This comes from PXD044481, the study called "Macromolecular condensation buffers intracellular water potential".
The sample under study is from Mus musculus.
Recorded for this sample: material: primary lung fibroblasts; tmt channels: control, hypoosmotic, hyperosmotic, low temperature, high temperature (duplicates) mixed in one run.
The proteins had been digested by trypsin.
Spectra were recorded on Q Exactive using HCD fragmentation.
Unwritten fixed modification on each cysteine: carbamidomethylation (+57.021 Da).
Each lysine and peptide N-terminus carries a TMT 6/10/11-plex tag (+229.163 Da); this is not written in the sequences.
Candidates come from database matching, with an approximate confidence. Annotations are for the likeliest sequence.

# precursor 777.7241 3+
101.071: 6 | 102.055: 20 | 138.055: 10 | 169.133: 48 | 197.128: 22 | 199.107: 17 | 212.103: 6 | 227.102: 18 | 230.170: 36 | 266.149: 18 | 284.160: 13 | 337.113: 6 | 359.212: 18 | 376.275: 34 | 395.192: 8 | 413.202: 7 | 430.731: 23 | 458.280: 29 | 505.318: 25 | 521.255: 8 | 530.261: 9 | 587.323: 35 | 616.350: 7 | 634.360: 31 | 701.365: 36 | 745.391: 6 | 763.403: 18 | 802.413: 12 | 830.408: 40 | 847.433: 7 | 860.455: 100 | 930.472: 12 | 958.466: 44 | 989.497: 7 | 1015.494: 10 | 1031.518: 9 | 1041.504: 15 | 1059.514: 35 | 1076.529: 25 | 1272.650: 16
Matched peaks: 376.275 y1, 505.318 y2, 634.360 y3, 763.403 y4, 860.455 y5, 430.731 y5++, 989.497 y6, 1076.529 y7, 1272.650 y9, 359.212 b1, 458.280 b2, 587.323 b3, 701.365 b4, 830.408 b5, 958.466 b6, 1059.514 b7, 616.350 y3-H2O, 745.391 y4-H2O, 1041.504 b7-H2O, 802.413 a5, 930.472 a6, 1031.518 a7, 169.133 PV-CO internal, 197.128 PV internal, 199.107 TP internal, 227.102 EP internal, 266.149 PVS-H2O internal, 284.160 PVS internal, 413.202 PVSE internal, 101.071 imm Q, 102.055 imm E, 230.170 intact tag
Proposed sequence: EVENEQTPVSEPEEEK
Assignment confidence: confident, 99%
Modified residues: only the fixed ones | Precursor mass error: -1.1 ppm | From protein: Band 4.1-like protein 2 (Epb41l2, O70318) | Protein's organism: Mus musculus | Precursor neutral mass: 2330.150 Da